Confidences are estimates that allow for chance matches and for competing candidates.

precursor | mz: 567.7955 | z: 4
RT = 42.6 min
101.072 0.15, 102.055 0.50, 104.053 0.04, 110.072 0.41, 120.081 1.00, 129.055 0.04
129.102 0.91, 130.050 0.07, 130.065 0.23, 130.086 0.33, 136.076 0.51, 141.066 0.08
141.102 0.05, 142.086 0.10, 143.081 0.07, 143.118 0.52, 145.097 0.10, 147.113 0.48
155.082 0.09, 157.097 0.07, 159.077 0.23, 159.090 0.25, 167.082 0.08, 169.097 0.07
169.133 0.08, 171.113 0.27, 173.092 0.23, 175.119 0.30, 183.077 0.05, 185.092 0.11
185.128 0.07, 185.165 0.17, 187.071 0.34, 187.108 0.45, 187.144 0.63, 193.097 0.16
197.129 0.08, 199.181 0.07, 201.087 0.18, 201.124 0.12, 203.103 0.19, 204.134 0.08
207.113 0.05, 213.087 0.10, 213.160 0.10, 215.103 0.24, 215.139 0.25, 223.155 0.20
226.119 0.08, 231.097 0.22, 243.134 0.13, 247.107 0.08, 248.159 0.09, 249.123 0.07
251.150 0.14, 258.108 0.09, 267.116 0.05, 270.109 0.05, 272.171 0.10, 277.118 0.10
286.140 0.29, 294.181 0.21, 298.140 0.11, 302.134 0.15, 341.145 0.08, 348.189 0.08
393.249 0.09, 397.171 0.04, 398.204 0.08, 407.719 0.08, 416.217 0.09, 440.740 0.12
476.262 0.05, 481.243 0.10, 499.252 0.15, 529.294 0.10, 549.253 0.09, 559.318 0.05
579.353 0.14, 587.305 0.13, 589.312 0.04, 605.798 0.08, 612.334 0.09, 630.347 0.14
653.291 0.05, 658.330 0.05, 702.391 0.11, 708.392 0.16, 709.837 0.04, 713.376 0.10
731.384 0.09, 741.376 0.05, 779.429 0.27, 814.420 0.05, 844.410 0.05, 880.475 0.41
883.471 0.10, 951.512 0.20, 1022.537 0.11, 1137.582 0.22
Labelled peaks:
y1	147.113
y2	294.181
y3	393.249
y3++	197.129
y4	579.353
y5	708.392
y6	779.429
y7	880.475
y7++	440.740
y8	951.512
y8++	476.262
y9	1022.537
y10	1137.582
b2	215.139
b5	529.294
b6	630.347
b7	731.384
b9++	481.243
y1-H2O	129.102
y1-NH3	130.086
b6-H2O	612.334
b7-H2O	713.376
b8-H2O	814.420
b8-H2O++	407.719
a2	187.144
internal DAA	258.108
internal AVD	286.140
internal TEA	302.134
internal KGET	416.217
imm(E)	102.055
imm(F)	120.081
Peptide: TLKGETTTEAVDAATAEK(+58.01)VFK
Posterior probability: 75%
Neutral mass: 2267.153 Da

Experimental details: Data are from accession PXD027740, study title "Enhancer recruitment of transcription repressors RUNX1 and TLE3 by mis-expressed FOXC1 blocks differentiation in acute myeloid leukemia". Organism of origin: Homo sapiens. Sample conditions: strain: Fujioka; material: cultured cells, crosslinked nuclear lysate; clinical group: acute myeloid leukemia; treatment: FOXC1 antibody pull-down; extract: RIME immunoprecipitate. For digestion, trypsin was used. Measured on Q Exactive (HCD).